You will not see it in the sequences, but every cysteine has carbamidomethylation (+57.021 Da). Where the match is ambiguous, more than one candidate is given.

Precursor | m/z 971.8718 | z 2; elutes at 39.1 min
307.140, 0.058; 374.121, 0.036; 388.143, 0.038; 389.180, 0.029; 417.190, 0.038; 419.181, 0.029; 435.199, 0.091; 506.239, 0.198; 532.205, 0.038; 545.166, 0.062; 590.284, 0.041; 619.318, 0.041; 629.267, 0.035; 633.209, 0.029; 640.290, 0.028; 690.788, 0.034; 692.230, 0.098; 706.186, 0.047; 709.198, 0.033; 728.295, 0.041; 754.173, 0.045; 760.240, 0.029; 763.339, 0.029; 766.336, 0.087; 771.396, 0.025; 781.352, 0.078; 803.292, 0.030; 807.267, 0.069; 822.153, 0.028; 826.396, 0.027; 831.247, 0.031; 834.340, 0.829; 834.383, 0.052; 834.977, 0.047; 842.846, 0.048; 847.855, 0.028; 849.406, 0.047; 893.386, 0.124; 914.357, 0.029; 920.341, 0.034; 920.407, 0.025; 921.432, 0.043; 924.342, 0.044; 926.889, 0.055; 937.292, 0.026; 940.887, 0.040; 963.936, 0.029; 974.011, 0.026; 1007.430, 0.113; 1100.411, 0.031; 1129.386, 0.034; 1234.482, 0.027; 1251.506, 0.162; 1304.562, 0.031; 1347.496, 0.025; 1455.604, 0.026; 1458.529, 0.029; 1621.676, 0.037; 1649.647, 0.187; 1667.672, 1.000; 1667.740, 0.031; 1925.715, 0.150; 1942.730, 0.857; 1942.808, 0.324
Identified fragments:
- y14, 1667.67
- parent, 1942.73
- y14++, 834.34
- y4, 506.24
- y14-H2O, 1649.65
- y10, 1251.51
- y7, 893.39
- y8, 1007.43
- b6, 692.23
- y3, 435.20
- b7, 807.27
- b5, 545.17
- y2, 307.14
- y12++, 728.30
- y5, 619.32
- y3-H2O, 417.19
- int. PDGFD, 532.21
- y11-H2O++, 690.79
- y15++, 914.36
- y10-NH3, 1234.48
- y12, 1455.60
Possible sequences:
1. DCPDGFDENNCIAQCK (0.99)
Mods: only the fixed ones | Theoretical neutral mass: 1941.7291 Da | Precursor error: -0.1 ppm | Matched intensity: 67% | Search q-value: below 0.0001 | Source protein: Low-density lipoprotein receptor-related protein 2-like (LOC116048902, A0A8C9XQ48) | Protein positions: 1376-1391 | Neutral mass: 1941.729 Da | Residues whose order the peaks leave open: P3-D4, N10-C11, C15-K16

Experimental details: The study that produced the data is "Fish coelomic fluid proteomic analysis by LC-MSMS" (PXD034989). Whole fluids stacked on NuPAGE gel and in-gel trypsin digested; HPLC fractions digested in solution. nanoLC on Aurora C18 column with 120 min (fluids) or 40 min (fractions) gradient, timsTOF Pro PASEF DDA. Proteins were cut into peptides with trypsin. What were the spectra measured on? timsTOF Pro.